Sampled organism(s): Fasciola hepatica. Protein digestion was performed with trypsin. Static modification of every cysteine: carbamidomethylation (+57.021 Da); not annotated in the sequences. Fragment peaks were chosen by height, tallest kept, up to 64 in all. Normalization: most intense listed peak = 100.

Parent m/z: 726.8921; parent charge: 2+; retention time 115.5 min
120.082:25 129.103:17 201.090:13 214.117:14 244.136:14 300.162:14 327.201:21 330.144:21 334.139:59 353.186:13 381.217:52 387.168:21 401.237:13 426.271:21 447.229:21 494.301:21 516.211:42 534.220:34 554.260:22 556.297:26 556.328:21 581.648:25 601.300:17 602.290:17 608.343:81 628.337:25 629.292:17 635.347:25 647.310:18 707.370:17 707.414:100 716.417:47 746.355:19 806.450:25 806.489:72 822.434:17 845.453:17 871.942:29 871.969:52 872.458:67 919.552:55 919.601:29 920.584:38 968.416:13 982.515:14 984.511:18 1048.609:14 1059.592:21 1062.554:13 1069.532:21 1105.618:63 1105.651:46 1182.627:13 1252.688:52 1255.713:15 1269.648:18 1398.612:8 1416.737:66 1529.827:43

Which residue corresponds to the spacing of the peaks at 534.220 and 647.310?
A difference of 113.090 is observed; it matches leucine or isoleucine (L/I), residue mass 113.084.

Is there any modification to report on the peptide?
Negative.

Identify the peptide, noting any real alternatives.
  EAFGEIVVNLYAK	almost certain, 99%

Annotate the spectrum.
707.414 (y6), 608.343 (y5), 806.489 (y7), 1105.618 (y10), 334.139 (int FGE), 919.552 (y8), 381.217 (y3), 1252.688 (y11), 516.211 (b5-18), 534.220 (b5), 120.082 (imm(F)), 447.229 (int FGEI), 330.144 (b3-18), 387.168 (b4-18), 426.271 (int IVVN), 494.301 (y4), 647.310 (b6), 129.103 (y1-18), 629.292 (b6-18), 845.453 (b8), 1048.609 (y9), 201.090 (b2)

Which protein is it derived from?
Tetraspanin-CD63 receptor (D915_001954, A0A4E0RHJ3), residues 133 to 145.